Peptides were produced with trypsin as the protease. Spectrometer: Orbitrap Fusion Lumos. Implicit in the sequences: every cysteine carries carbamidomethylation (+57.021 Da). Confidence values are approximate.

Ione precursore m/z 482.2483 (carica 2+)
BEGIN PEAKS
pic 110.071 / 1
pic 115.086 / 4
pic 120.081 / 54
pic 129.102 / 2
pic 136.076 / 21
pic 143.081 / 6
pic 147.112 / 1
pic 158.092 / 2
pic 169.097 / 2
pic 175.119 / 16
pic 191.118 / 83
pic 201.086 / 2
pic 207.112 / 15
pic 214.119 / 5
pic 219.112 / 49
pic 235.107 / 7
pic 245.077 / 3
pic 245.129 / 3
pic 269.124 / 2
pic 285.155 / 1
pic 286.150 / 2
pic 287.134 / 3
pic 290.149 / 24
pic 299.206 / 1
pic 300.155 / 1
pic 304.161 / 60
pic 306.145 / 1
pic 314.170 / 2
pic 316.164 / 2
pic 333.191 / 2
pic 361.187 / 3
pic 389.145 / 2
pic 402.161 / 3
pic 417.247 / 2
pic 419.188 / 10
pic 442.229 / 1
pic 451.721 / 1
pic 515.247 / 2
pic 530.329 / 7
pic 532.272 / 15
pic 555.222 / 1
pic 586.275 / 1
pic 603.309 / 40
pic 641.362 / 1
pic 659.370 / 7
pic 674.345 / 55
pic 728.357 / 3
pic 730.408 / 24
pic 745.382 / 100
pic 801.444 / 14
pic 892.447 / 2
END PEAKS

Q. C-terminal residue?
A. Arginine, R.

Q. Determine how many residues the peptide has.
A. The peptide is 9 residues long.

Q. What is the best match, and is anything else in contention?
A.
#1 AFAAALDER (confidence 0.99)

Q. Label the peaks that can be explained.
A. 175.119: y1 | 304.161: y2 | 419.188: y3 | 532.272: y4 | 603.309: y5 | 674.345: y6 | 745.382: y7 | 892.447: y8 | 219.112: b2 | 290.149: b3 | 361.187: b4 | 158.092: y1-NH3 | 286.150: y2-H2O | 287.134: y2-NH3 | 402.161: y3-NH3 | 515.247: y4-NH3 | 728.357: y7-NH3 | 191.118: a2 | 333.191: a4 | 115.086: internal AA-CO | 143.081: internal AA | 214.119: internal AAA | 245.077: internal DE | 300.155: internal ALD | 120.081: immonium F

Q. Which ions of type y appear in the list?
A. y1, y2, y3, y4, y5, y6, y7 and y8.

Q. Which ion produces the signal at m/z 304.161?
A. Assignment for m/z 304.161: y2, i.e. the last 2 residues (ER), charge 1+.